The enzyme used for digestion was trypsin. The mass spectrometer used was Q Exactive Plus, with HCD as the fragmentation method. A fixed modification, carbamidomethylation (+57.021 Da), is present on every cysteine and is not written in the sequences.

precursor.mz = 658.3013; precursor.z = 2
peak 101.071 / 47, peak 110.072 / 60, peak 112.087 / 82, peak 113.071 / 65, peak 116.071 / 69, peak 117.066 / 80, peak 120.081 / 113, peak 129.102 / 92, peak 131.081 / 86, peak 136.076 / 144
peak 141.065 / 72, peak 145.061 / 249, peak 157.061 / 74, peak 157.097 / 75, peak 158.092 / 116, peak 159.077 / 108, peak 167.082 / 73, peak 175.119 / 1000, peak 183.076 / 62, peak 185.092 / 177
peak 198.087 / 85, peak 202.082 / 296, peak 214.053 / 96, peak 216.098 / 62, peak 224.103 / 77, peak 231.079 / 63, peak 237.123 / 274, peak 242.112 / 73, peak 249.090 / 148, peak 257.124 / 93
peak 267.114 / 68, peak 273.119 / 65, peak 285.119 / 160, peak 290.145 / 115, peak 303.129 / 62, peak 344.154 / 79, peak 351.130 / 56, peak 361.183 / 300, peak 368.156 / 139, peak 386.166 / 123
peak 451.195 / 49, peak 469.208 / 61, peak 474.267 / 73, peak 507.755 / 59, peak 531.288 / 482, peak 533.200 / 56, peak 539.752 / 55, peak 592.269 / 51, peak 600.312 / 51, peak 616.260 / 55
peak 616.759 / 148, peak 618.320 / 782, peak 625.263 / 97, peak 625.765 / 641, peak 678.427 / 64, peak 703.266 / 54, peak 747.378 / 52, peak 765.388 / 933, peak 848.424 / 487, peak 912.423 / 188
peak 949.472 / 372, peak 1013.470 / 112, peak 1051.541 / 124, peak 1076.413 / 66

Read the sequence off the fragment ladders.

A neutral mass of 1314.588 Da follows from the precursor at m/z 658.3013 with charge 2+.

Reading the y ions from the C-terminus, with water plus a proton (19.018) as the start:
y1 175.119: +156.101 = R
y2 290.145: +115.026 = D
y3 361.183: +71.038 = A
y4 474.267: +113.084 = L/I
y5 531.288: +57.021 = G
y6 618.320: +87.032 = S
y7 765.388: +147.068 = F
y8 912.423: +147.035 = M(+15.99)
y9 1013.470: +101.047 = T
From the final y ion to the whole peptide (MH+): 302.13 = a gap of unknown composition

b-ion ladder, read starting at the N-terminus, from a single proton (1.007):
b2 145.061: +144.054 = a gap that may be G + S (this step gives no order)
b3 202.082: +57.021 = G
b4 303.129: +101.047 = T

Combined: [144.054 Da]GTTM[+15.9949]FSGLADR. These steps give only the mass of each gap. Read L as L or I.

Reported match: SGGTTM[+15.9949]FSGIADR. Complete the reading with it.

Gap 144.054 -> SG (144.053)
Its calculated mass is 1314.587 Da, and the precursor gives 1314.588.

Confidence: 99%
Peak labels: 112.087 [imm(R-NH3)] | 117.066 [a2] | 120.081 [imm(F)] | 131.081 [internal GT-CO] | 141.065 [internal GT-H2O] | 145.061 [b2] | 158.092 [y1-NH3] | 159.077 [internal GT] | 175.119 [y1] | 198.087 [internal GGT-H2O] | 202.082 [b3] | 216.098 [internal GGT] | 231.079 [internal TM[+15.9949]-H2O] | 249.090 [internal TM[+15.9949]] | 273.119 [y2-NH3] | 285.119 [b4-H2O] | 290.145 [y2] | 303.129 [b4] | 344.154 [y3-NH3] | 361.183 [y3] | 386.166 [b5-H2O] | 474.267 [y4] | 531.288 [y5] | 533.200 [b6-H2O] | 600.312 [y6-H2O] | 618.320 [y6] | 747.378 [y7-H2O] | 765.388 [y7] | 848.424 [y8-CH4SO] | 912.423 [y8] | 949.472 [y9-CH4SO] | 1013.470 [y9]